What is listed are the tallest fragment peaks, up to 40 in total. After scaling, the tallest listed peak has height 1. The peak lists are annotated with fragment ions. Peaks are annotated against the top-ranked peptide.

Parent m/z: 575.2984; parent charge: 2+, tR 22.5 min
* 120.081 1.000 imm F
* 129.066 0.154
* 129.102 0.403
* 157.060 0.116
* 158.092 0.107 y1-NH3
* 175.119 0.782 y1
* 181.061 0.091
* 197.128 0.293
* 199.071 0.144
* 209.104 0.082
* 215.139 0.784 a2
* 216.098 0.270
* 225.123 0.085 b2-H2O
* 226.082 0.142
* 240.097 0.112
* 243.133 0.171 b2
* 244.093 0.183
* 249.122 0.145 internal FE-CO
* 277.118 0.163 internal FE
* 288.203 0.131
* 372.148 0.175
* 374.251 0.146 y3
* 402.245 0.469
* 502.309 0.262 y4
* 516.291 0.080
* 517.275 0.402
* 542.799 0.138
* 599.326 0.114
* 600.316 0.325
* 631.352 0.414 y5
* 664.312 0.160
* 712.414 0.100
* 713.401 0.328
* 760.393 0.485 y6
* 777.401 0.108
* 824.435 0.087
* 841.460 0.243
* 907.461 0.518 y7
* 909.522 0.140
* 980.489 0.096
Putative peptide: ELFEEQAKR
Conf.: very strong
Alternative assignments: none found
Elemental formula: C50H80N14O17; Theoretical neutral mass: 1148.5826 Da; Precursor error: -0.3 ppm; Share of listed intensity explained: 50%; Source protein: Trigger factor (tig, B4EU52); Precursor neutral mass: 1148.582 Da

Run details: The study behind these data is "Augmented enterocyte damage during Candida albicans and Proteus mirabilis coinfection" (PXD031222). Species in the dataset: Candida albicans and Proteus mirabilis HI4320. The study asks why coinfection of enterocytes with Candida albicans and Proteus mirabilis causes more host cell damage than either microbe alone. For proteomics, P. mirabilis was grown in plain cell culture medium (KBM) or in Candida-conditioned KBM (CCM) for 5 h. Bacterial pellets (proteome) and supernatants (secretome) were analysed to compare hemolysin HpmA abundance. Sample conditions: strain: HI4320; medium: KBM cell culture medium; treatment: none (unconditioned medium); time: 5 h. Digested with trypsin. Note that the instrument was Q Exactive HF.